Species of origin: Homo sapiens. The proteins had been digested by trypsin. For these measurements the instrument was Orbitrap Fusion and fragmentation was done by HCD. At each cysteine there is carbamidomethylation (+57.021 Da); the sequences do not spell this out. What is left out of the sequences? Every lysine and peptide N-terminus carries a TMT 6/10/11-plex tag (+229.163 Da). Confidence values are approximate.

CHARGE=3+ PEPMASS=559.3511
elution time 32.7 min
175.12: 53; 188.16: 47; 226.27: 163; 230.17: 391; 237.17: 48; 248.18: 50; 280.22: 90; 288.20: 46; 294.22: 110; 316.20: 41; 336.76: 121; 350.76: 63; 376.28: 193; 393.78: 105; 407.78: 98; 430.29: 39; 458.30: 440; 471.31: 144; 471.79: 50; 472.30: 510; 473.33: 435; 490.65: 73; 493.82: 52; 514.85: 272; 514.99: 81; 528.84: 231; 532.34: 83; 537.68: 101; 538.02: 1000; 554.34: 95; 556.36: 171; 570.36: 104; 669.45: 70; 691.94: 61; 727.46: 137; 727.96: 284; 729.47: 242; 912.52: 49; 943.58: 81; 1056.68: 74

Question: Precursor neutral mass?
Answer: A neutral mass of 1675.031 Da follows from (m/z − 1.00728) × 3.

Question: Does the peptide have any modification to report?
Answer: Yes. Reportable: oxidation on M6.

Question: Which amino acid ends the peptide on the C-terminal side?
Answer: Lysine, K.

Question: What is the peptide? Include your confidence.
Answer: KINELM[+15.9949]PK
Assignment confidence: 99%

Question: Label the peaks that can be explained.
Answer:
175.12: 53 [?]; 188.16: 47 [?]; 226.27: 163 [?]; 230.17: 391 [intact tag]; 237.17: 48 [y(2)²⁺]; 248.18: 50 [?]; 280.22: 90 [?]; 288.20: 46 [?]; 294.22: 110 [b(1)²⁺]; 316.20: 41 [?]; 336.76: 121 [?]; 350.76: 63 [b(2)²⁺]; 376.28: 193 [y(1)]; 393.78: 105 [?]; 407.78: 98 [b(3)²⁺]; 430.29: 39 [?]; 458.30: 440 [?]; 471.31: 144 [?]; 471.79: 50 [?]; 472.30: 510 [b(4)²⁺]; 473.33: 435 [y(2)]; 490.65: 73 [?]; 493.82: 52 [?]; 514.85: 272 [?]; 514.99: 81 [?]; 528.84: 231 [b(5)²⁺]; 532.34: 83 [?]; 537.68: 101 [?]; 538.02: 1000 [precursor-CH4SO³⁺]; 554.34: 95 [?]; 556.36: 171 [y(3)-CH4SO]; 570.36: 104 [?]; 669.45: 70 [y(4)-CH4SO]; 691.94: 61 [?]; 727.46: 137 [?]; 727.96: 284 [?]; 729.47: 242 [?]; 912.52: 49 [?]; 943.58: 81 [?]; 1056.68: 74 [b(5)]

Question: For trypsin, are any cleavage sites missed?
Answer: Missed cleavage count: 1; located after K1.

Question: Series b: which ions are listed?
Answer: b1, b2, b3, b4 and b5.